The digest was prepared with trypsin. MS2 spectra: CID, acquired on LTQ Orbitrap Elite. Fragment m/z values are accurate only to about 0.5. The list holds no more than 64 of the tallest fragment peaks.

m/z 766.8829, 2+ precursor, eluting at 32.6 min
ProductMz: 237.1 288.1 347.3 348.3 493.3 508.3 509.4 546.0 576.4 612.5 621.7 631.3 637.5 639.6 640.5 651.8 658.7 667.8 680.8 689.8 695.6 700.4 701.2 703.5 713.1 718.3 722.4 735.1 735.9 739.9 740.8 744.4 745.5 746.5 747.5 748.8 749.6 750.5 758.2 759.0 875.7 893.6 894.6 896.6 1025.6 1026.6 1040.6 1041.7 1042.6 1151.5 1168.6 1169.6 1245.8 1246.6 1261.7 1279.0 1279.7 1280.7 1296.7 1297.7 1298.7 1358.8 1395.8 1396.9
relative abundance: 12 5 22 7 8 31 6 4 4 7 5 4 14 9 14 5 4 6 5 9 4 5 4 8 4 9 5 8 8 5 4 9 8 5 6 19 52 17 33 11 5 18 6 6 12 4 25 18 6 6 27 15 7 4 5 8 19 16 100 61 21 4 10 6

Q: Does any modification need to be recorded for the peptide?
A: The answer is no.

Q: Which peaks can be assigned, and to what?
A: 508.3 (y4), 637.5 (y5), 893.6 (y7), 1040.6 (y8), 1168.6 (y9), 1296.7 (y10), 1395.8 (y11), 237.1 (b2), 493.3 (b4), 896.6 (b7), 1025.6 (b8), 1245.8 (b10), 1358.8 (b11), 747.5 (y6-H2O), 1151.5 (y9-NH3), 1279.7 (y10-NH3), 347.3 (b3-H2O), 612.5 (a5), 758.2 (precursor-H2O^2+), 509.4 (y4 13C), 894.6 (y7 13C), 1026.6 (b8 13C), 1041.7 (y8 13C), 1169.6 (y9 13C), 1246.6 (b10 13C), 1280.7 (y10-NH3 13C), 1297.7 (y10 13C), 1396.9 (y11 13C)

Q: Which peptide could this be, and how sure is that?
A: HVQQFQQEGYLR (prob. 99%)

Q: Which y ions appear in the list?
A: y4, y5, y7, y8, y9, y10 and y11.

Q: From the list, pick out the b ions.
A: b2, b4, b7, b8, b10 and b11.

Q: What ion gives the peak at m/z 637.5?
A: m/z 637.5 = y5; the last 5 residues (EGYLR), charge 1+.